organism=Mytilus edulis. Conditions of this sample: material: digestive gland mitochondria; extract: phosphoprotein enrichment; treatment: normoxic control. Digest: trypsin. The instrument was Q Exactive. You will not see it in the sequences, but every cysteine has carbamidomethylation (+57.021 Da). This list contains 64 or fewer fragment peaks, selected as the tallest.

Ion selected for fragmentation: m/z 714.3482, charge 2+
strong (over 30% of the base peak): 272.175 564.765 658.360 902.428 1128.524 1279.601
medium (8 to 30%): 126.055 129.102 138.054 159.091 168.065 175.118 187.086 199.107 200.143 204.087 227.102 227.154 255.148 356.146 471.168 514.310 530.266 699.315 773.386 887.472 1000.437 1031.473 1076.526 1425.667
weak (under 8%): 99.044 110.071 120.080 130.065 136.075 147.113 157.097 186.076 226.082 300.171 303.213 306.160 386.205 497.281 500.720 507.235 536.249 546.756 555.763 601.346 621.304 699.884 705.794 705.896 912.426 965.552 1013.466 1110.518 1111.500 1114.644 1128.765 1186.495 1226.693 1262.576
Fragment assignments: 147.113: y1; 303.213: y2; 514.310: y4; 601.346: y5; 658.360: y6; 773.386: y7; 902.428: y8; 1031.473: y9; 1128.524: y10; 564.765: y10 2+; 621.304: y11 2+; 300.171: b2; 129.102: y1-H2O; 497.281: y4-NH3; 1013.466: y9-H2O; 507.235: y9-H2O 2+; 1110.518: y10-H2O; 1111.500: y10-NH3; 555.763: y10-H2O 2+; 272.175: a2; 199.107: internal-PE-CO; 227.102: internal-PE; 356.146: internal-PEE; 471.168: internal-PEED; 159.091: W immonium
Best candidate: WIPEEDGSPNRK
Reliability: confident, 99%
Not ruled out: none close
Precursor mass error: -1.6 ppm
Matched intensity: 63%
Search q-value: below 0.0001
Protein match: ADD (MEDL_12448, A0A8S3QPR8)
Residues: 455-466